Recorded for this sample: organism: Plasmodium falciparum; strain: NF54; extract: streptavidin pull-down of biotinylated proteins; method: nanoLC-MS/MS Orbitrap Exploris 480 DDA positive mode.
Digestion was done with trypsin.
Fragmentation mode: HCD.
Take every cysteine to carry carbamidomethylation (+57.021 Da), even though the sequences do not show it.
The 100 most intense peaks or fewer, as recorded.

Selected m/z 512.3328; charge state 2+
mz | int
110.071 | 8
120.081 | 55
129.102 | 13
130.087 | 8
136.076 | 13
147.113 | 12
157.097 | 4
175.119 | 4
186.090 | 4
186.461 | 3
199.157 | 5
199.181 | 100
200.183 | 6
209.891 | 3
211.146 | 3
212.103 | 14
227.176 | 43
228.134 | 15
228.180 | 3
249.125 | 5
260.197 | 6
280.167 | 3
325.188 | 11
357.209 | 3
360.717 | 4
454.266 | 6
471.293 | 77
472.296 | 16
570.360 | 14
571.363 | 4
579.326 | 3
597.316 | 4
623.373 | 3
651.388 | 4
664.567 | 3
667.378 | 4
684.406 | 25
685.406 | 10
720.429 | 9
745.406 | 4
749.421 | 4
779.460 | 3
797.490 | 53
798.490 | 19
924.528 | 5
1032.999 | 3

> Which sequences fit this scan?
LIINVPNIK [almost certain]

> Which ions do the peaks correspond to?
129.102 (y1-H2O), 130.087 (y1-NH3), 147.113 (y1), 199.181 (a2), 200.183 (a2 isotope), 212.103 (internal PN), 227.176 (b2), 228.134 (internal IN), 228.180 (b2 isotope), 260.197 (y2), 325.188 (internal PNI), 454.266 (y4-NH3), 471.293 (y4), 472.296 (y4 isotope), 570.360 (y5), 571.363 (y5 isotope), 667.378 (y6-NH3), 684.406 (y6), 685.406 (y6 isotope), 797.490 (y7), 798.490 (y7 isotope)

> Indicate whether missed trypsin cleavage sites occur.
None.

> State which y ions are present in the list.
y1, y2, y4, y5, y6 and y7.

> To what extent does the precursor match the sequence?
By calculation the m/z is 512.3317, which means an error of +2.2 ppm.

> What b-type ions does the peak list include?
b2.